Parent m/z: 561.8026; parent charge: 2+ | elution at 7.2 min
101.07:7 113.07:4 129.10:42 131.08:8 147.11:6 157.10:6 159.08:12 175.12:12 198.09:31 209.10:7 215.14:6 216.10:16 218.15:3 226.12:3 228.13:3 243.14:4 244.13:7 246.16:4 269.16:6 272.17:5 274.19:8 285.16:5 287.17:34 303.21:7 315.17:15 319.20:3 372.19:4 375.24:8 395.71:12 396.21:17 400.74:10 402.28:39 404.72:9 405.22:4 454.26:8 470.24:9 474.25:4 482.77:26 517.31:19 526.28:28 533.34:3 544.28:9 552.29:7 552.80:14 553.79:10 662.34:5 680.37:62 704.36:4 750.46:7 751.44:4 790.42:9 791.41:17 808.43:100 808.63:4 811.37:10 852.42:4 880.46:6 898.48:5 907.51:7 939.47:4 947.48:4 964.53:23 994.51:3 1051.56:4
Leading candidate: ASGVQYDVRK
Confidence in the match: almost certain, 99%
Chemical formula: C48H79N15O16 | Calculated monoisotopic mass: 1121.5829 Da | Backbone bonds with an ion: 9 of 9 | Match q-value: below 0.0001 | Observed mass: 1121.591 Da | Order not fixed by the main ion series: none
What each peak is: 147.11: y1 | 303.21: y2 | 402.28: y3 | 517.31: y4 | 680.37: y5 | 808.43: y6 | 404.72: y6++ | 907.51: y7 | 454.26: y7++ | 964.53: y8 | 482.77: y8++ | 1051.56: y9 | 526.28: y9++ | 159.08: b2 | 216.10: b3 | 315.17: b4 | 129.10: y1-H2O | 790.42: y6-H2O | 791.41: y6-NH3 | 395.71: y6-H2O++ | 396.21: y6-NH3++ | 474.25: y8-NH3++ | 198.09: b3-H2O | 131.08: a2 | 287.17: a4 | 552.80: parent-H2O++ | 157.10: GV internal | 226.12: SGV-H2O internal | 228.13: VQ internal | 244.13: SGV internal | 285.16: GVQ internal | 372.19: SGVQ internal | 101.07: Imm-Q

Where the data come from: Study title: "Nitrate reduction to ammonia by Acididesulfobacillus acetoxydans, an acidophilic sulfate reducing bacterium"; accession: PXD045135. Origin (species): Acididesulfobacillus acetoxydans. Experimental condition: strain: DSM 29876; material: cells; medium: anoxic basal medium with glycerol and yeast extract; time: mid-exponential phase; treatment: nitrate as electron acceptor (20 mM nitrate). Proteins were cut into peptides with trypsin. Instrument: Orbitrap Exploris 480; fragmentation: HCD.